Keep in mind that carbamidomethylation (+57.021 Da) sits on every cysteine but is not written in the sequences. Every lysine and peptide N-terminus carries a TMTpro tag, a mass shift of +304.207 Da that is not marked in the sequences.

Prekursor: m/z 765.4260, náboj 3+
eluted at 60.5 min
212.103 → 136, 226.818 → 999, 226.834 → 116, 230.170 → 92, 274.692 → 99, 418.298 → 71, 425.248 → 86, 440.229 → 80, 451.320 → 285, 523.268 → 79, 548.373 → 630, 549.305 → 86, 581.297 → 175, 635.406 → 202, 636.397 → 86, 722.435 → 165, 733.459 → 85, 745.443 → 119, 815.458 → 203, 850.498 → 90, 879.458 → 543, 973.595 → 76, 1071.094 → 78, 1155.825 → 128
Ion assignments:
548.373	y2
879.458	b5
451.320	y1
815.458	b5-CH4SO
635.406	y3
722.435	y4
212.103	int(NP)
274.692	y2++
850.498	y5
418.298	b1
Peptide call: LM[Oxidation]EANPNAGIIQSSPK (high)
Mods: oxidation on M2 | Formula: C87[13C]14H170N22[15N]4O31S | Monoisotopic mass: 2293.2597 Da | Residues whose order the peaks leave open: M2-N5, P6-I11

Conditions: Enzyme: trypsin. The instrument was Orbitrap Fusion Lumos.